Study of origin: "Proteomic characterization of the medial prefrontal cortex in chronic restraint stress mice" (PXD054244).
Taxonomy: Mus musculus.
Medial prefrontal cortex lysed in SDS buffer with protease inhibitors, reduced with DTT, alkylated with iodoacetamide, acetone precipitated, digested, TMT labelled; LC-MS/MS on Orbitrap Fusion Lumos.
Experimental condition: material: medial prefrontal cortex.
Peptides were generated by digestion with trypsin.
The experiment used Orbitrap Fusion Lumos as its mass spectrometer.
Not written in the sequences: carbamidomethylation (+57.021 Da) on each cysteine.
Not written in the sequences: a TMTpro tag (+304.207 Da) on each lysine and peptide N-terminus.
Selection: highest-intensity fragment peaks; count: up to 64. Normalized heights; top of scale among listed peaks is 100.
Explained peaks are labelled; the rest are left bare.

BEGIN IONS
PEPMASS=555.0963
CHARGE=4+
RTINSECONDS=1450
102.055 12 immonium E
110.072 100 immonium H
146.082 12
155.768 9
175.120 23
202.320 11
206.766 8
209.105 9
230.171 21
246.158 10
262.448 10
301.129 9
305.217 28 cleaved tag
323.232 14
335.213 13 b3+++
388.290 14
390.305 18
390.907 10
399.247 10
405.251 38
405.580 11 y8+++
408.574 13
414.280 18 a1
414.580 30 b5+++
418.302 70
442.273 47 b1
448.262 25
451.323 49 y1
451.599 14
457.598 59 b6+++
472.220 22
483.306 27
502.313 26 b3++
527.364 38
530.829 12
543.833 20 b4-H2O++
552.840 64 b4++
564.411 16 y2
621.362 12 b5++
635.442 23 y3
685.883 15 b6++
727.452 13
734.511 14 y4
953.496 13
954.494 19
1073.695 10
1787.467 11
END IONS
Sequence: HKETHEIVAIK [secure]
PTMs: only the fixed ones; Elemental formula: C82[13C]21H172N20[15N]6O26; Calculated mass: 2216.3463 Da; Share of listed intensity explained: 52%; Bonds covered: 9 of 10; Source protein: Cyclin-dependent kinase-like 5 (Cdkl5, Q3UTQ8); Precursor neutral mass: 2216.356 Da